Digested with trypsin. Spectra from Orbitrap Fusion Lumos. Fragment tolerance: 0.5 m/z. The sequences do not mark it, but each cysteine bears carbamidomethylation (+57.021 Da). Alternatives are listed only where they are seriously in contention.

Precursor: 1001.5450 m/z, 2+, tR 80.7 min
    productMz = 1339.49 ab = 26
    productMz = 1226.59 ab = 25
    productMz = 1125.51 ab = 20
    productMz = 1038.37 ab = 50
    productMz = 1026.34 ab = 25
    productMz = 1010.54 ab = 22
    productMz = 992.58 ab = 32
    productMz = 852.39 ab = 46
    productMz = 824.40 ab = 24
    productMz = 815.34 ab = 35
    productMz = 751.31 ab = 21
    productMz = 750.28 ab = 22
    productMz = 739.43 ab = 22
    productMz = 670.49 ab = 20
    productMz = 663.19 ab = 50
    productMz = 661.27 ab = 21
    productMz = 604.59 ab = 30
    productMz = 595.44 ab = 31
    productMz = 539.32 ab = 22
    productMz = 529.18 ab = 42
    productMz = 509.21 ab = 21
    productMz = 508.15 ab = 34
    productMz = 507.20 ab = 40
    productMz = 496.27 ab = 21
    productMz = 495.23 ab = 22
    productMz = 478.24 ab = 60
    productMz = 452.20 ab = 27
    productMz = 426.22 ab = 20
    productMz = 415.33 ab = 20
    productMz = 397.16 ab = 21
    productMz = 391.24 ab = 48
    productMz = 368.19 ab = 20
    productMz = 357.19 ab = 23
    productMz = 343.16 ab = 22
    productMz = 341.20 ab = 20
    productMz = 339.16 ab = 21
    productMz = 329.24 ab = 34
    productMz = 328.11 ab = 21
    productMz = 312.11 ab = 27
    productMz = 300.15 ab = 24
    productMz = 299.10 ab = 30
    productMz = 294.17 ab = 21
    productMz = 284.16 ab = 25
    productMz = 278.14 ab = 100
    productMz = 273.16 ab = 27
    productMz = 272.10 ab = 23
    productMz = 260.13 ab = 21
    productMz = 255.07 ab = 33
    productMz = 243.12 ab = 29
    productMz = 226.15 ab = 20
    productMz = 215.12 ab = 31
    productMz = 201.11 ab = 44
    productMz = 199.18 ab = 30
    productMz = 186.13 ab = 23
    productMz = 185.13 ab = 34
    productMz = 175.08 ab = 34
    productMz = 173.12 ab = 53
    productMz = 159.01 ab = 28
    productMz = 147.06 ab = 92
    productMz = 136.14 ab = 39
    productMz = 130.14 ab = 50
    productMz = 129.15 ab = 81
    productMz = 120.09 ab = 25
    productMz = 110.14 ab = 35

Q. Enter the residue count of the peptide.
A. 18 residues.

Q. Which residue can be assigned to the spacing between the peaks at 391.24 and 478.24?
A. For a gap of 87.00, the match is serine (S), with residue mass 87.03.

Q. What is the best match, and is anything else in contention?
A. TVGDRPLLWSTLGQSLMK - 99%

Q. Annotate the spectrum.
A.
- 278.14: y2
- 147.06: y1
- 129.15: y1-H2O
- 478.24: y4
- 173.12: a2
- 663.19: y6
- 391.24: y3
- 852.39: b8
- 201.11: b2
- 529.18: b5
- 815.34: y14²⁺
- 992.58: p-H2O²⁺
- 159.01: Imm-W
- 1226.59: b11
- 824.40: a8
- 1010.54: a9
- 739.43: b7
- 260.13: y2-H2O
- 670.49: b12²⁺
- 1125.51: b10

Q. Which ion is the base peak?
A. The ion observed at m/z 278.14 is y2. It represents the last 2 residues (MK), charge 1+.

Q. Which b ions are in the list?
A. b2, b5, b7, b8, b10, b11 and b12.

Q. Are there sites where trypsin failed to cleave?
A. Missed sites: 0.